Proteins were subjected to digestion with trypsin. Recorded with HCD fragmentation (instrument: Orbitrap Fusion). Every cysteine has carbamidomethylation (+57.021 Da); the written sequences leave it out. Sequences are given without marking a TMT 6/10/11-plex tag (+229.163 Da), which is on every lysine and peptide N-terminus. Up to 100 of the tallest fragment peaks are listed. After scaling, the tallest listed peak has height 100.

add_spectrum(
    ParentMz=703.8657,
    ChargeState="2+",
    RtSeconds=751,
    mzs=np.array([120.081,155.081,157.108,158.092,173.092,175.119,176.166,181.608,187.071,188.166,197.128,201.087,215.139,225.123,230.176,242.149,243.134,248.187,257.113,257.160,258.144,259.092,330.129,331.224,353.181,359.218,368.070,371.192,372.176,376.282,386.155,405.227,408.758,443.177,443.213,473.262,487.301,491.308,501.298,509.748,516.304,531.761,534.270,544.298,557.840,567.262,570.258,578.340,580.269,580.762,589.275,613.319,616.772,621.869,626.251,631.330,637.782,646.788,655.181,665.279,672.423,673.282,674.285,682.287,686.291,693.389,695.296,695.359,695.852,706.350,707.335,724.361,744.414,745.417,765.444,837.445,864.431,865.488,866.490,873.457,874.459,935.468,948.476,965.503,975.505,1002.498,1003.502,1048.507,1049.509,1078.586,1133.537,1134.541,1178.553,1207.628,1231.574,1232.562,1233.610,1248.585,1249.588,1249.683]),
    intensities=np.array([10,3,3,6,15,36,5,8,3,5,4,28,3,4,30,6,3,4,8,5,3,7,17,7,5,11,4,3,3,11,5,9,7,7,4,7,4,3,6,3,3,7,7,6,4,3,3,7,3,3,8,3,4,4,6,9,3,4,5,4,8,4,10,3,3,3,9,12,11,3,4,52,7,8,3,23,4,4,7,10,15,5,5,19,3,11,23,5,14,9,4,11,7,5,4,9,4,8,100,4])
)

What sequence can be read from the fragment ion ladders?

Given a precursor m/z of 703.8657 and a charge of 2+, the neutral mass equals 1405.717 Da.

In the y series, reading runs from the C-terminus and begins at water plus a proton (19.018):
y1 175.119: +156.101 = R
y3 405.227: +230.108 = possibly E + T, or M + V
y4 534.270: +129.043 = E
y ion 1048.507: +514.237 = a stretch of undetermined residues
From the end of the y ladder to the whole peptide (MH+): 358.22 = E with the terminal +229.16

The b series goes from the N-terminus, and its starting value is a proton (1.007):
b1 359.218: +358.211 = E with the terminal +229.16
b2 473.262: +114.044 = N
b3 544.298: +71.036 = A
b4 631.330: +87.032 = S
b5 744.414: +113.084 = L/I
b6 873.457: +129.043 = E
b7 1002.498: +129.041 = E
b8 1133.537: +131.039 = M
Difference between MH+ less water and the last b ion: 255.18 = possibly R + V

Across the two ladders, b 1133.537 to the complement of y 175.119: 99.08 = V

Answer: the peptide is ENASLEEMVR, with calculated mass 1405.707 Da. The masses do not tell L from I, so that choice is not read from the ladders.

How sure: 99%
Ions assigned: y1-H2O 157.108, y1-NH3 158.092, y1 175.119, y2-NH3 257.160, a1 331.224, b1 359.218, y3 405.227, b2 473.262, a3 516.304, y4 534.270, b3 544.298, b4-H2O 613.319, b4 631.330, parent-NH3++ 695.359, b5 744.414, b6 873.457, b7 1002.498, y9 1048.507, b8 1133.537